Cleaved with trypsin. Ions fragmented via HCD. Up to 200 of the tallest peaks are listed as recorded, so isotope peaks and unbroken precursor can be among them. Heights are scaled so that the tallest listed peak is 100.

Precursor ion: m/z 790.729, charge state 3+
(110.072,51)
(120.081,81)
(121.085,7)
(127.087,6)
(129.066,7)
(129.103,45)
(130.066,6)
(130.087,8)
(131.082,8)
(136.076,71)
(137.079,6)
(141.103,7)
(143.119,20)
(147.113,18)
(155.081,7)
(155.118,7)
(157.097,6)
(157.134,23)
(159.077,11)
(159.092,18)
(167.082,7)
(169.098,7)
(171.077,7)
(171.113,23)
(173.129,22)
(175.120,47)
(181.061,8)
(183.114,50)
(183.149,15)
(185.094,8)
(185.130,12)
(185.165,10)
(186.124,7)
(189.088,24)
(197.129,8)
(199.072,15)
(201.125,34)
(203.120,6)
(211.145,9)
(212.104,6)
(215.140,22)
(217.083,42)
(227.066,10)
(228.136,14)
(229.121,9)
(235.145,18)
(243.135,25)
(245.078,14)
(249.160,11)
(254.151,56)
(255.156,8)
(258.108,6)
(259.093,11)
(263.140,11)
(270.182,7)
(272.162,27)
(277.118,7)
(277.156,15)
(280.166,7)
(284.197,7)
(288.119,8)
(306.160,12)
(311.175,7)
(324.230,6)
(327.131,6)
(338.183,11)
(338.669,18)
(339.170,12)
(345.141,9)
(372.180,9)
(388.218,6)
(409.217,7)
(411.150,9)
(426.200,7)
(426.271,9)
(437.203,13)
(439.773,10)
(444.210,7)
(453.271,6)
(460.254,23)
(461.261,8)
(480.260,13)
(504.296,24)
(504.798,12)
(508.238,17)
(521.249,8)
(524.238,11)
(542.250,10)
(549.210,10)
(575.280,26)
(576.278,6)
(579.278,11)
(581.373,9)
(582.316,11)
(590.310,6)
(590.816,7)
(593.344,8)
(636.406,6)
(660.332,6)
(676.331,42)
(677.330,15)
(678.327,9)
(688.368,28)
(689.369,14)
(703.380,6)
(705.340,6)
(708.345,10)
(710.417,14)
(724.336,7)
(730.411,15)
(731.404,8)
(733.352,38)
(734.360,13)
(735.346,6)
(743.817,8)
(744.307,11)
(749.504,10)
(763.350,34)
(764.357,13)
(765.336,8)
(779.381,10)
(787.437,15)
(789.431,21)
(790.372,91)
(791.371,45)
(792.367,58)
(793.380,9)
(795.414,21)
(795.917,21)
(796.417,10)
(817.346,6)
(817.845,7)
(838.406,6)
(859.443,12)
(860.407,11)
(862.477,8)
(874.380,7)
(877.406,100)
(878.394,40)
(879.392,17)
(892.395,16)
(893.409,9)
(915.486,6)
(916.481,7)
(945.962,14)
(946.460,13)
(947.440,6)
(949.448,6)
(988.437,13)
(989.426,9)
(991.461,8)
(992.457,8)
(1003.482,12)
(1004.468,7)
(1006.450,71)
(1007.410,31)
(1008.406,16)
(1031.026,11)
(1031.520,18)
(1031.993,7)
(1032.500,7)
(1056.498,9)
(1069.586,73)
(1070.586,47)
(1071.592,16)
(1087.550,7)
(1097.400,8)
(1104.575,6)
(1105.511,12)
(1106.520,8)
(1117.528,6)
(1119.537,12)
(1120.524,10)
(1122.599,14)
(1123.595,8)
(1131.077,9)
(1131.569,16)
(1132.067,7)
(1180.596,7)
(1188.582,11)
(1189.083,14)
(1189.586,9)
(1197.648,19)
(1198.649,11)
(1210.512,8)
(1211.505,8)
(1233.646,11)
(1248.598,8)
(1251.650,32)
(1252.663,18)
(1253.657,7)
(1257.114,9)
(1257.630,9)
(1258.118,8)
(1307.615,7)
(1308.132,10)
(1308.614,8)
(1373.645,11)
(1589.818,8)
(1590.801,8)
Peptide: EDPSLKPILEEIESGGPAAMMR
Confidence: 99%
Not ruled out: none found
PTMs: none
Formula: C101H168N26O35S2
Matched intensity: 22%
Bonds covered: 13 of 21
Residues whose order the peaks leave open: E1-D2, P3-L5, K6-E10, S14-G15
Interpreted peaks: y9+ = 877.406, y10+ = 1006.450, y1+ = 175.120, y6+ = 676.331, a2+ = 217.083, y7+ = 733.352, b11+ = 1251.650, b11+ isotope = 1252.663, y6++ = 338.669, y4+ = 508.238, y6+ isotope = 677.330, b2+ = 245.078, b10+ = 1122.599, y3+ = 437.203, y10-H2O+ = 988.437, y7+ isotope = 734.360, y11+ = 1119.537, y6++ isotope = 339.170, y2+ = 306.160, b5-H2O+ = 524.238, y5+ = 579.278, int(PILEE) = 582.316, b11-H2O+ = 1233.646, b2-H2O+ = 227.066, b5+ = 542.250, int(LEE) = 372.180, y6+ 2nd isotope = 678.327, b4-H2O+ = 411.150, int(PSLK) = 426.271, y10-NH3+ = 989.426, b8-H2O+ = 862.477, b10+ isotope = 1123.595, b11+ 2nd isotope = 1253.657, int(GGP) = 212.104, int(PIL) = 324.230, int(PILE) = 453.271
Likely also present: ISALSEAGVIYVMTHDSIGLGEDGPTHQPIEHLASFR (5+), giving b2+ = 201.125, b3+ = 272.162, y4+ = 480.260, y5+ = 593.344, y7+ = 859.443, y9+ = 1069.586, y10+ = 1197.648, y14+ = 1589.818